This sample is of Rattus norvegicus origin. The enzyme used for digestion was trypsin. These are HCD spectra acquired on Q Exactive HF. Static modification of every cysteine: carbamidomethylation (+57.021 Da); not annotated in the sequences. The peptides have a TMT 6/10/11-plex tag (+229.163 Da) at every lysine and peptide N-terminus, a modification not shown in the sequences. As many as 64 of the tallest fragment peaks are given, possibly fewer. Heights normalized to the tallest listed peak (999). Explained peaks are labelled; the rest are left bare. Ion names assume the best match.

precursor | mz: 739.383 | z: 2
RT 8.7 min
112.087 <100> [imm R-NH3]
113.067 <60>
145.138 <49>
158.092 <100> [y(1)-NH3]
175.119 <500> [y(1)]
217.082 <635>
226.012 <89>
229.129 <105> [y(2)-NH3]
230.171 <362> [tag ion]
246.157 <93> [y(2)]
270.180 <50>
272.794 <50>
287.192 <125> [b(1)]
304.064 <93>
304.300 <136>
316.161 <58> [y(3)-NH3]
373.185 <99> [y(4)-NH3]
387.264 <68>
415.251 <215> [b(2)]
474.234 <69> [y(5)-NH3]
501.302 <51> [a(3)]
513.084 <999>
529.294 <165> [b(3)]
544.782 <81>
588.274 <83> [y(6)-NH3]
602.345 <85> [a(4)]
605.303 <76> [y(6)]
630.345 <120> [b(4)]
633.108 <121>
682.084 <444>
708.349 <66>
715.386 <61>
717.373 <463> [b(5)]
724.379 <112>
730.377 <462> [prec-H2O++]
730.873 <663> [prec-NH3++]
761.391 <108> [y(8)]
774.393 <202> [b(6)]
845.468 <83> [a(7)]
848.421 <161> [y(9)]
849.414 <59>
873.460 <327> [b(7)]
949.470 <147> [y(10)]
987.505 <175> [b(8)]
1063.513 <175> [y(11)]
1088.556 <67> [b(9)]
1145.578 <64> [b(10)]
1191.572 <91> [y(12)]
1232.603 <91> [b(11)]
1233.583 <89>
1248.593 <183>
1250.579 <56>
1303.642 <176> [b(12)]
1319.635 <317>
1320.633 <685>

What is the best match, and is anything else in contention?
#1 GQNTSGVNTGSAR (99%)

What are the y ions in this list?
y1, y2, y6, y8, y9, y10, y11 and y12.

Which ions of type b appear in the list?
b1, b2, b3, b4, b5, b6, b7, b8, b9, b10, b11 and b12.

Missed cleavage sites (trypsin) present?
No missed sites.

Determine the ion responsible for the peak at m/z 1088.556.
The peak at m/z 1088.556 is the ion b(9), which here means the first 9 residues (GQNTSGVNT), charge 1+.